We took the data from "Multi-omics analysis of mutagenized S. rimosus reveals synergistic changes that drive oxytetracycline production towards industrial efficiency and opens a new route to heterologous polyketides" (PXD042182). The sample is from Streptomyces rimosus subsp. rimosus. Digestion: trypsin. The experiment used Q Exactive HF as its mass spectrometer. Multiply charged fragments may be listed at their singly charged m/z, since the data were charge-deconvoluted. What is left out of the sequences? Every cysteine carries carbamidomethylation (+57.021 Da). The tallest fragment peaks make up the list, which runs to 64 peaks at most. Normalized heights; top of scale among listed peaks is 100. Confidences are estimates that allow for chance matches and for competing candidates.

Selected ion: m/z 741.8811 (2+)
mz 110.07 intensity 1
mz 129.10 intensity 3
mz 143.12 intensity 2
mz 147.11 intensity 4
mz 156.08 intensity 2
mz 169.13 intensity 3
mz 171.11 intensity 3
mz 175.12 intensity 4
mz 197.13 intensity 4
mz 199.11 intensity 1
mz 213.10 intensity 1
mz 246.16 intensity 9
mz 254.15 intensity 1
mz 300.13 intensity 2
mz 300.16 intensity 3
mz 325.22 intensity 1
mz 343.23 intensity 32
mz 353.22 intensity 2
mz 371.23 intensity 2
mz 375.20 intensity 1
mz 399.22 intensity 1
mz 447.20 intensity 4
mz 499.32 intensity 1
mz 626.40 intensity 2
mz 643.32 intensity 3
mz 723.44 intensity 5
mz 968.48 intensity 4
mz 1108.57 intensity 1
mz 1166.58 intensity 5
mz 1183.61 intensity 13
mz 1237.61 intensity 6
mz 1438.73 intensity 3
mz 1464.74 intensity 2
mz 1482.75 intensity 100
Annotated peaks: y_1 +R = 175.12 | y_2 +A = 246.16 | y_3 +E = 375.20 | y_10 = 1183.61 | b_2 +GL = 171.11 | b_3 +E = 300.16 | b_10 = 1108.57 | b_11 +E = 1237.61 | y_8-NH3 = 968.48 | y_10-NH3 = 1166.58 | a_2 = 143.12 | p = 1482.75
Matches:
* GLEPTPERVEEAR (highly likely, 90%)
Monoisotopic mass: 1481.7474 Da
Intensity explained: 65%
Backbone bonds with an ion: 5 of 12
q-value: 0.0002
Protein: Uncharacterized protein (SRIMR7_01005, A0ABY3YTB0)
Protein positions: 38-50
Observed mass: 1481.748 Da
Order not fixed by the main ion series: G1-L2, P4-E10